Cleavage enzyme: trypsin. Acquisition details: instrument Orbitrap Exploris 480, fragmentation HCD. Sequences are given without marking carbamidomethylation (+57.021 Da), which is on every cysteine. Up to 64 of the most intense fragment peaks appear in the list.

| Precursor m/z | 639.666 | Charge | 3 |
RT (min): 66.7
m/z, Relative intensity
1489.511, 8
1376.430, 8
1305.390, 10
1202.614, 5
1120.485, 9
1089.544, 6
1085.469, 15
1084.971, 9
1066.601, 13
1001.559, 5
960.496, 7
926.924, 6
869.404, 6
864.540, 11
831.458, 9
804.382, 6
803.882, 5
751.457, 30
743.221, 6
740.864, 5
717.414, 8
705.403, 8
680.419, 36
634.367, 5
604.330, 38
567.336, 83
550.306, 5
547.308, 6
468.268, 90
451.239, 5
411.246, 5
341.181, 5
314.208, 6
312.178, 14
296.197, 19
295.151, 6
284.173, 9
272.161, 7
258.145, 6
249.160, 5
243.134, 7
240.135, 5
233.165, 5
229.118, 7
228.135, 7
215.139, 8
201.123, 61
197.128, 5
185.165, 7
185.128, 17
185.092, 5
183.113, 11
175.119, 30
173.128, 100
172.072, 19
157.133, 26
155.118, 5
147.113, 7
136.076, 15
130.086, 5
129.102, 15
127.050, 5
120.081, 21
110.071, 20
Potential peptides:
  GNLTTVELEENLGSALEK 0.90
Modified residues: none
Assignments:
- y1, 147.11
- y5, 547.31
- y6, 604.33
- y7, 717.41
- y8, 831.46
- y9, 960.50
- y10, 1089.54
- b2, 172.07
- y1-H2O, 129.10
- y1-NH3, 130.09
- y2-H2O, 258.15